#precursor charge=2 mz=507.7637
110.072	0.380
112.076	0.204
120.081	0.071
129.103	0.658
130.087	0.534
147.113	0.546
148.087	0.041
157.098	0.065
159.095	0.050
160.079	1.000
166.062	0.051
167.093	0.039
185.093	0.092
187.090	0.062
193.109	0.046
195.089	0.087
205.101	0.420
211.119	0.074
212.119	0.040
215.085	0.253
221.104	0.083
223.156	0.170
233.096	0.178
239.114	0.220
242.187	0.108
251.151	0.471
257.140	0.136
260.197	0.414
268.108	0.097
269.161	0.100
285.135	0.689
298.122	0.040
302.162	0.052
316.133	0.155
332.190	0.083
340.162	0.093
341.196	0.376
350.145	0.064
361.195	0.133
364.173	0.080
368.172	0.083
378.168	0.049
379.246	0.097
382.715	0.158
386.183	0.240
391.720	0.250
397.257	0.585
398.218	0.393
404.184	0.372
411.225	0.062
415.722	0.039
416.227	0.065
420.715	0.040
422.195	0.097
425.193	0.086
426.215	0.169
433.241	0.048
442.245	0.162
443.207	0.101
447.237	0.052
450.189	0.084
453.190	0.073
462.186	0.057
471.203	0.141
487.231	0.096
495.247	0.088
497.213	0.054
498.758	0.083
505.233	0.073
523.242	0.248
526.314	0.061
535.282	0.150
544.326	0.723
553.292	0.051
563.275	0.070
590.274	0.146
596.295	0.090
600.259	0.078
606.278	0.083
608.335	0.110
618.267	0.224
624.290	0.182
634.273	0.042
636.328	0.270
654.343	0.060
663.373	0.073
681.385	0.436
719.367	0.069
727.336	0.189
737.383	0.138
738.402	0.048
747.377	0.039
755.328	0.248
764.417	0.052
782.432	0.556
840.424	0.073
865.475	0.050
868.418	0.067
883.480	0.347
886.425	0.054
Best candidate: MTTHFHLK
Match confidence: 99%
Modified residues: none; Elemental formula: C46H71N13O11S; Theoretical neutral mass: 1013.5117 Da; Precursor mass error: +1.2 ppm; Cleavages seen: 7 of 7; Order not fixed by the main ion series: none
Assigned peaks:
- immonium H, 110.072
- immonium F, 120.081
- y1-H2O, 129.103
- y1-NH3, 130.087
- y1, 147.113
- a2, 205.101
- int TH-CO, 211.119
- b2-H2O, 215.085
- int TH-H2O, 221.104
- int HL-CO, 223.156
- b2, 233.096
- int TH, 239.114
- y2-H2O, 242.187
- int HL, 251.151
- int HF-CO, 257.140
- y2, 260.197
- int HF, 285.135
- b3-H2O, 316.133
- int TTH, 340.162
- y5^2, 341.196
- int THF-H2O, 368.172
- b6^2, 378.168
- y3-H2O, 379.246
- y6-H2O^2, 382.715
- int THF, 386.183
- y6^2, 391.720
- y3, 397.257
- int FHL, 398.218
- int HFH, 422.195
- y7-H2O^2, 433.241
- y7^2, 442.245
- a4, 443.207
- b4-H2O, 453.190
- b4, 471.203
- int TTHF, 487.231
- precursor-H2O^2, 498.758
- int THFH, 523.242
- y4-H2O, 526.314
- int HFHL, 535.282
- y4, 544.326
- a5, 590.274
- b5-H2O, 600.259
- b5, 618.267
- y5, 681.385
- a6, 727.336
- b6, 755.328
- y6-H2O, 764.417
- y6, 782.432
- a7, 840.424
- y7-H2O, 865.475
- b7, 868.418
- y7, 883.480

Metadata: Organism(s): Homo sapiens. Fragmentation used: HCD.